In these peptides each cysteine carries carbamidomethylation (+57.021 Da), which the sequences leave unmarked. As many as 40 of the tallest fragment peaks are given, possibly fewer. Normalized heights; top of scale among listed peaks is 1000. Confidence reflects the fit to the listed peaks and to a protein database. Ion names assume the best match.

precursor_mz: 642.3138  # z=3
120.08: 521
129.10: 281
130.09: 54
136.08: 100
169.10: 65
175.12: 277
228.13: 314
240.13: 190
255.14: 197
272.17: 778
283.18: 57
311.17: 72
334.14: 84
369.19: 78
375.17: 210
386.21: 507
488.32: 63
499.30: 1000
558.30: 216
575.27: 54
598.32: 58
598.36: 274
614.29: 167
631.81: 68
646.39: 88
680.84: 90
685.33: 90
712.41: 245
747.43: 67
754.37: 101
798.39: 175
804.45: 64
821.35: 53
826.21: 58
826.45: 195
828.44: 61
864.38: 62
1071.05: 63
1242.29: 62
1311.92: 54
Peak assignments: 169.10 -> int. PA; 175.12 -> y1; 228.13 -> b2; 240.13 -> int. PAA; 255.14 -> y2-NH3; 272.17 -> y2; 311.17 -> b3-CH4SO; 369.19 -> y3-NH3; 375.17 -> b3; 386.21 -> y3; 499.30 -> y4; 598.36 -> y5; 614.29 -> b6; 685.33 -> b7; 712.41 -> y6; 826.45 -> y7
Best candidate: LNM[Oxidation]PAAAADNNNNVINPR
Chance of being right: 99%
Next best: n/a
PTMs: oxidation on M3; Formula: C78H129N27O28S; Theoretical neutral mass: 1923.9221 Da; Error: -1.3 ppm; Matched intensity: 65%; Cleavages seen: 11 of 17; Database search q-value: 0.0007; Protein match: ERAD-associated E3 ubiquitin-protein ligase DOA10 (SSM4, P40318); Order not fixed by the main ion series: L1-N2, P4-A6, A8-N11

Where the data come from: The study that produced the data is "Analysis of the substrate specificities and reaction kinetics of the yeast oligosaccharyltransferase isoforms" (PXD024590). The biological source of the sample is Saccharomyces cerevisiae. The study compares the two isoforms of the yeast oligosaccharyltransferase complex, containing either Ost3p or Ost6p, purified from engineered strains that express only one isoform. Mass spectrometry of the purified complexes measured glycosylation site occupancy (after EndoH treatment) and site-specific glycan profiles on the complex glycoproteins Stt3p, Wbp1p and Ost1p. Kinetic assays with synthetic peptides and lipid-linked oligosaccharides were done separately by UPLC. The protease used was trypsin. Spectra were recorded on Q Exactive using HCD fragmentation.